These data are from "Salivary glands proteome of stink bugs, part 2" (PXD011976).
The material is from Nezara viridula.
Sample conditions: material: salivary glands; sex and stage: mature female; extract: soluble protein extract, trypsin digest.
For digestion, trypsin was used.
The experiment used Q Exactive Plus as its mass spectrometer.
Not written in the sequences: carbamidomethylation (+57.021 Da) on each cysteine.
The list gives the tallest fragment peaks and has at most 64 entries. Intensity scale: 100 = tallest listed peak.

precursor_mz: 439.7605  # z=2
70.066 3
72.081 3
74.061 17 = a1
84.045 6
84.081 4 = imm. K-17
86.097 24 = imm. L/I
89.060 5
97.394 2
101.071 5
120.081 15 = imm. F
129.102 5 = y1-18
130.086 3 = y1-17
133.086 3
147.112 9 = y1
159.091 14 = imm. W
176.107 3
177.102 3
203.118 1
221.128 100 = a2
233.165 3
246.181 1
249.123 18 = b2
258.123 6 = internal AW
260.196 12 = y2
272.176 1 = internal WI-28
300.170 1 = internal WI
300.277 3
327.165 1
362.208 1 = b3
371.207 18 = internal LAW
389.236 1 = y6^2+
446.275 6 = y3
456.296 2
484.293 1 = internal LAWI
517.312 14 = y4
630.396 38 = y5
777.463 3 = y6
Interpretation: TFLAWIK - 99%
Modifications: none
Formula: C45H67N9O9
Bonds covered: 6 of 6
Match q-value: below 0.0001
Protein match: Lysosomal Pro-X carboxypeptidase (NEZAVI_LOCUS10428, A0A9P0HFD2)
Residues whose order the peaks leave open: none